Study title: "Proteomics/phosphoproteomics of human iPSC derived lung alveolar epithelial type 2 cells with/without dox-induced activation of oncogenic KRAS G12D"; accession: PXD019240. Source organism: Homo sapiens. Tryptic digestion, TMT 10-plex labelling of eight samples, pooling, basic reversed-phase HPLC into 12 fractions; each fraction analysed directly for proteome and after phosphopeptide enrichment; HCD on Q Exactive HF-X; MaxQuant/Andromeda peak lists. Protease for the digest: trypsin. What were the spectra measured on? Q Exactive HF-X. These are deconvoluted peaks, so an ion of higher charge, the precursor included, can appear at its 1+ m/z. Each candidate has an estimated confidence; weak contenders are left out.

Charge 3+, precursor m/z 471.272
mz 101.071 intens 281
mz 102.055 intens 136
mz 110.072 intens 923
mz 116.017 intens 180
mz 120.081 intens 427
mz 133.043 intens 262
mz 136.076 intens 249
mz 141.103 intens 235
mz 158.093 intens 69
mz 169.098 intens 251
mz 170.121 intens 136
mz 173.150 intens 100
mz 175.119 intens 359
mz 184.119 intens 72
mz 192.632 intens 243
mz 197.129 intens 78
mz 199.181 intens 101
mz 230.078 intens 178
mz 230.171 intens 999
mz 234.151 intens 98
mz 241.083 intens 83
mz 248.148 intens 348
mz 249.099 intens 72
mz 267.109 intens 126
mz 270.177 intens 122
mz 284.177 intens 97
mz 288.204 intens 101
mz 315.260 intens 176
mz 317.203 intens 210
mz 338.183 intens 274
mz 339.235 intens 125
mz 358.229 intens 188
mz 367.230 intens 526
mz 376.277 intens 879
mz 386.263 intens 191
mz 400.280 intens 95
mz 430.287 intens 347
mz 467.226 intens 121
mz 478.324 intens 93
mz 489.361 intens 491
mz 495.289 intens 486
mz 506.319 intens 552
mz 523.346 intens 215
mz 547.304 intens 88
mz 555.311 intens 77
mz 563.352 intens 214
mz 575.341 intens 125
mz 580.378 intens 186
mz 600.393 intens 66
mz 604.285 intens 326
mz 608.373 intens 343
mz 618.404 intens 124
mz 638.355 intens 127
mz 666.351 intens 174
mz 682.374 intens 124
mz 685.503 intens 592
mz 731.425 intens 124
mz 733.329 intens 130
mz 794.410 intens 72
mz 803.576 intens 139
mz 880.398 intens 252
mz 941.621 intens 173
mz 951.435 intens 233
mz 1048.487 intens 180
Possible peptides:
1. [+229.1629]-LYC[+57.0215]QELK[+229.1629] [near certain]
Elemental formula: C58[13C]8H108N12[15N]2O17S; Bond coverage: 5 of 6; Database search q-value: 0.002; Stretches of unproven order: L1-Y2
Fragment ions: 230.171 (whole tag), 376.277 (y1), 506.319 (b2), 489.361 (y2), 101.071 (immonium Q), 133.043 (immonium C(cam)), 136.076 (immonium Y), 315.260 (a1), 666.351 (b3), 102.055 (immonium E), 638.355 (a3), 618.404 (y3), 478.324 (a2), 794.410 (b4), 600.393 (y3-H2O)